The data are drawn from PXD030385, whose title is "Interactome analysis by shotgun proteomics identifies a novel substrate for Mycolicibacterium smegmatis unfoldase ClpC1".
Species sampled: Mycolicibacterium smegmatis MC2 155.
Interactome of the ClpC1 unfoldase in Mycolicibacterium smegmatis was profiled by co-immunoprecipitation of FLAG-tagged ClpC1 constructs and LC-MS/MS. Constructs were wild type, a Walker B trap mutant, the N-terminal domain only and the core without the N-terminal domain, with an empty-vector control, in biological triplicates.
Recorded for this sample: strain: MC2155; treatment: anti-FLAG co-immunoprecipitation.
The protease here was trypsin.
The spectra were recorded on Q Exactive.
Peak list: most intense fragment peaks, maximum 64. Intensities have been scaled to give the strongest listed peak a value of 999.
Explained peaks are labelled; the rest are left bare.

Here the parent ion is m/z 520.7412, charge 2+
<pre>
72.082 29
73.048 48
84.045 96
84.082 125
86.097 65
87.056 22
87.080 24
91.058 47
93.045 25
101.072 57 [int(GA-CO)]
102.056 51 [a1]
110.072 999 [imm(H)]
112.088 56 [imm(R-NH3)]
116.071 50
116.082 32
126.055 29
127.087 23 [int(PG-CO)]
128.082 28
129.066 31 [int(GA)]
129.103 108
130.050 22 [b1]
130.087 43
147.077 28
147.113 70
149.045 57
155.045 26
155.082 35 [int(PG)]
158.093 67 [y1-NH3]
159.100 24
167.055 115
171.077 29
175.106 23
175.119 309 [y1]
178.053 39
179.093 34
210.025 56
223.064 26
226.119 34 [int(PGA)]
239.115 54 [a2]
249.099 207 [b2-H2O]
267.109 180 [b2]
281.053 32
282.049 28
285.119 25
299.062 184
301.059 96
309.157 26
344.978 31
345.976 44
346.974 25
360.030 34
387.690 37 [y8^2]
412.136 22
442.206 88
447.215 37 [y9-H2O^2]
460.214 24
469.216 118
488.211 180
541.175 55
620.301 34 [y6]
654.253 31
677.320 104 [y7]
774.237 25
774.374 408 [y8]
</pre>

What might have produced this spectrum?
(ac)-SHPGATASDR, probability 0.99

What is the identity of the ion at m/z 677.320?
That's y7 at m/z 677.320, in other words the last 7 residues (GATASDR), charge 1+.

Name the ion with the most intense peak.
The m/z 110.072 peak is imm(H), meaning the immonium ion of histidine.